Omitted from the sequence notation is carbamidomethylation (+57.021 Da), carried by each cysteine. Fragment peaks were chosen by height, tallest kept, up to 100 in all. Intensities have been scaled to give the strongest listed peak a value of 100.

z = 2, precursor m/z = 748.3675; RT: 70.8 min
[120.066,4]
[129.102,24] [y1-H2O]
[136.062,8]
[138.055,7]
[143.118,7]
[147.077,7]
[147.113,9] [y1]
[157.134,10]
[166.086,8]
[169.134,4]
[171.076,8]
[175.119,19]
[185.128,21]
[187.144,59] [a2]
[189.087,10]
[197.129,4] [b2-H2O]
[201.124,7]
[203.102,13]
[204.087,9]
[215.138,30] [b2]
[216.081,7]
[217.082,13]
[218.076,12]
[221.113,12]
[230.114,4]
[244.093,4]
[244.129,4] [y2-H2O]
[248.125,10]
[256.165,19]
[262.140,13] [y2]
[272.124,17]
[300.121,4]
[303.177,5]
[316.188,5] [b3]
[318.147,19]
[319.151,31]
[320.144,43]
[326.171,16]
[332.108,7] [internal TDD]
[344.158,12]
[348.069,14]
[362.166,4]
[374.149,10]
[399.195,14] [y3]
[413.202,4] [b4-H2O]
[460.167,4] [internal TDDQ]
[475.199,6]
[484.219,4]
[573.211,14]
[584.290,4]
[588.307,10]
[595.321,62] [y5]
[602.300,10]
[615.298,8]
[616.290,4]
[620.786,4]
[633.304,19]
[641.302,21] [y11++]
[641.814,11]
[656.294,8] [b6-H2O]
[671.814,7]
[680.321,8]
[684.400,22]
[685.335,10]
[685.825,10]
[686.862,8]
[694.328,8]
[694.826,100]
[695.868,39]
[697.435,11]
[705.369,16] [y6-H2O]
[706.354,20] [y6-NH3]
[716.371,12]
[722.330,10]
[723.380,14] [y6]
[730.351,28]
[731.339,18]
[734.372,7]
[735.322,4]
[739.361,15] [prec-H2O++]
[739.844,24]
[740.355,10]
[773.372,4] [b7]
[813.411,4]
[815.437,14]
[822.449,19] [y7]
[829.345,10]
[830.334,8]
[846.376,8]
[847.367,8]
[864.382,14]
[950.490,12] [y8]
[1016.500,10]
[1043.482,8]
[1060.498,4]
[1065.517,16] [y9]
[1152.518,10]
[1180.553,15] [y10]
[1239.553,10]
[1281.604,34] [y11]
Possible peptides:
1. TLTDDQVQPVHDK (90%)
PTMs: none
Elemental formula: C63H102N18O24
Mass error: -7.3 ppm
Explained intensity: 32%
Bonds covered: 10 of 12
Measured neutral mass: 1494.720 Da
Order not shown by the fragments: T1-L2, P9-V10

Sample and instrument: Conditions of this sample: organism: Synechococcus; treatment: cyanophage infection. Proteins were cut into peptides with trypsin. Instrument used: Q Exactive. Fragmentation used: HCD.